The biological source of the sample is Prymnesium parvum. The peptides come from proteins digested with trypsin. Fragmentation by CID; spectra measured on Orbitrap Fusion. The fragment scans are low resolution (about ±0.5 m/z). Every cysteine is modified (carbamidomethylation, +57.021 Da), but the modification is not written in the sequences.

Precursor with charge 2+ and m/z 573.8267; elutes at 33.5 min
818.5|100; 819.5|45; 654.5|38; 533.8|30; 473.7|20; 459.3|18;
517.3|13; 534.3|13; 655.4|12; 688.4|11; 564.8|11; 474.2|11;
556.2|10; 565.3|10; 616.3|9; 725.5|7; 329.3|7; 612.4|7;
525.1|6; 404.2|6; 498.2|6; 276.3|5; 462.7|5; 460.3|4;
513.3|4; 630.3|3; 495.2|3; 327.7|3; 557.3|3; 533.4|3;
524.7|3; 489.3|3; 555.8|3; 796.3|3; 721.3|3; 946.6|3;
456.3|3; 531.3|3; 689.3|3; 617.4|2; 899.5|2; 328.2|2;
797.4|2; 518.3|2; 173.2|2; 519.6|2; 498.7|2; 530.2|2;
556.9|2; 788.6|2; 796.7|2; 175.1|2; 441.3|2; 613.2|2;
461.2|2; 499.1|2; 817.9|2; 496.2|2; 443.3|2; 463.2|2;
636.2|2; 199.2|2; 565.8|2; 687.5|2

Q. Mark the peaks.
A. 459.3 [y4] | 721.3 [y6] | 818.5 [y7] | 946.6 [y8] | 473.7 [y8^2] | 329.3 [b3] | 688.4 [b6] | 899.5 [b8] | 173.2 [a2] | 564.8 [precursor-H2O^2] | 460.3 [y4+i] | 689.3 [b6+i] | 819.5 [y7+i]

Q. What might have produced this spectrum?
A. SLKPYVPNTK
Posterior probability: 99%

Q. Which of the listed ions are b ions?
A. b3, b6 and b8.